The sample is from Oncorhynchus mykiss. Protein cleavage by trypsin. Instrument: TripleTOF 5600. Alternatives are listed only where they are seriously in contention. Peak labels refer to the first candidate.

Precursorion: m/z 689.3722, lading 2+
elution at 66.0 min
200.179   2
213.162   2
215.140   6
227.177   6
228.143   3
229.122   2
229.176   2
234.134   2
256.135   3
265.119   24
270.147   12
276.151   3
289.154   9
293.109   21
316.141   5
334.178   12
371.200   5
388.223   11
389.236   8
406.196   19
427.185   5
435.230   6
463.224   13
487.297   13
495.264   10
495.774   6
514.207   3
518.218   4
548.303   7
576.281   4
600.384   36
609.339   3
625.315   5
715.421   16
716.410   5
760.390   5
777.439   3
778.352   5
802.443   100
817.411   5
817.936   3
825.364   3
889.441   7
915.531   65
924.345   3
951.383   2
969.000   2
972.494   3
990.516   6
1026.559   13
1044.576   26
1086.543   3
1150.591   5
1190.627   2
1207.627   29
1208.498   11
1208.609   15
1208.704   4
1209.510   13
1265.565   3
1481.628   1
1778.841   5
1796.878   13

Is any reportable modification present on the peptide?
Modifications to report: none.

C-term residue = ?
The residue is arginine (R).

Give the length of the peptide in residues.
It contains 12 residues.

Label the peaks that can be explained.
213.16 is LV internal, 334.18 is b3+, 371.20 is y3-NH3+, 388.22 is y3+, 406.20 is YEL internal, 463.22 is b4+, 487.30 is y4+, 600.38 is y5+, 715.42 is y6+, 778.35 is b7+, 802.44 is y7+, 915.53 is y8+, 972.49 is b9-H2O+, 990.52 is b9+, 1026.56 is y9-H2O+, 1044.58 is y9+, 1086.54 is b10-H2O+, 1190.63 is y10-NH3+, 1207.63 is y10+

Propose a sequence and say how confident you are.
  AVYELSDLVNVR - 0.99

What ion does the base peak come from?
The peak at m/z 802.443 belongs to y7+, i.e. the last 7 residues (SDLVNVR), charge 1+.

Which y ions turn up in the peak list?
y3, y4, y5, y6, y7, y8, y9 and y10.

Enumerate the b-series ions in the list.
b3, b4, b7 and b9.

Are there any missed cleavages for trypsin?
No.